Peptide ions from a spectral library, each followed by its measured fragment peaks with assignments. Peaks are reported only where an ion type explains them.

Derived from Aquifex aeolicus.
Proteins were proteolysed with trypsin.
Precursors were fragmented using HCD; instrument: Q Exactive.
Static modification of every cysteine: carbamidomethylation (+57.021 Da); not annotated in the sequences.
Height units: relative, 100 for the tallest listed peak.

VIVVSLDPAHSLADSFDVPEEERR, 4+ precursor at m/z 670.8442
171.149 31 int(VV-28)
173.128 10 int(SL-28)
185.165 100 a2
199.144 17 int(VV)
201.123 10 int(SL)
213.160 80 b2
286.177 9 int(VVS)
312.228 23 b3
316.150 13 int(SLD)
408.204 13 y6^2
457.738 44 y7^2
596.284 13 y15^3
632.303 21 y10^2
652.313 48 y17^3
690.656 16 y18^3
757.362 45 y20^3
781.876 12 y13^2
790.384 38 y21^3
815.401 9 y6
823.408 17 y22^3
825.392 33 y14^2
893.922 18 y15^2
914.470 12 y7
929.433 10 y16^2
977.967 77 y17^2
1035.484 15 y18^2
1135.539 23 y20^2
Match confidence: 99%